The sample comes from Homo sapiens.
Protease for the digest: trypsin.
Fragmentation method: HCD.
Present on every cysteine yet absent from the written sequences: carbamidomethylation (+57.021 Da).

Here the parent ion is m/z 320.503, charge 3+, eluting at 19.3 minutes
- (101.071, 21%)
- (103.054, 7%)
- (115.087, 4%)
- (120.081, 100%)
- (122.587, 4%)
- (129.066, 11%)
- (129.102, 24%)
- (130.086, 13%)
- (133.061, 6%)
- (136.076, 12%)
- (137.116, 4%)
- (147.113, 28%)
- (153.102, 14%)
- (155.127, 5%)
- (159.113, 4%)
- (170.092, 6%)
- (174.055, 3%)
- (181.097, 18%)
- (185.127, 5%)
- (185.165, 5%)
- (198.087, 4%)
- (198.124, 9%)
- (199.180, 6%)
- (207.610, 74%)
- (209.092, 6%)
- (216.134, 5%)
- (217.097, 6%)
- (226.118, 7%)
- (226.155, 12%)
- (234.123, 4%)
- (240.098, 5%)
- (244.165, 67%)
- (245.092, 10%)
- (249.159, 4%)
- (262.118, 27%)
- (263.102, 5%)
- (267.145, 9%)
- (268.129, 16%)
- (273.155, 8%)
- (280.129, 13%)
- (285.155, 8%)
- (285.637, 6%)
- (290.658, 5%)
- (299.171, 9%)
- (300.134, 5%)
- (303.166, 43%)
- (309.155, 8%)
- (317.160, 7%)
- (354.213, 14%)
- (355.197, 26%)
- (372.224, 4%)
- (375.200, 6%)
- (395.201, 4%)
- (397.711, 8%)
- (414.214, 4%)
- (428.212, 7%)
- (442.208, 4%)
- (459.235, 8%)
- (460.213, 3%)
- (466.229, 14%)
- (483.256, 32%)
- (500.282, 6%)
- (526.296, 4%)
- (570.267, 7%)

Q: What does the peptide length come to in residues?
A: A total of 8 residues.

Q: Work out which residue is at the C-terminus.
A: Lysine [K].

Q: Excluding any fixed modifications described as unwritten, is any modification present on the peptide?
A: Negative.

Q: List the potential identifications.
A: FNTPQQPK (confidence 99%)

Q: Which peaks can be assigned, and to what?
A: 147.113 (y1), 244.165 (y2), 122.587 (y2^2), 372.224 (y3), 500.282 (y4), 299.171 (y5^2), 262.118 (b2), 129.102 (y1-H2O), 130.086 (y1-NH3), 226.155 (y2-H2O), 354.213 (y3-H2O), 355.197 (y3-NH3), 483.256 (y4-NH3), 290.658 (y5-NH3^2), 397.711 (y7-H2O^2), 245.092 (b2-NH3), 442.208 (b4-H2O), 570.267 (b5-H2O), 234.123 (a2), 198.124 (internal PQ-CO), 226.118 (internal PQ), 101.071 (imm. Q), 120.081 (imm. F)

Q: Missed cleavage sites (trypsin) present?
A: It has none.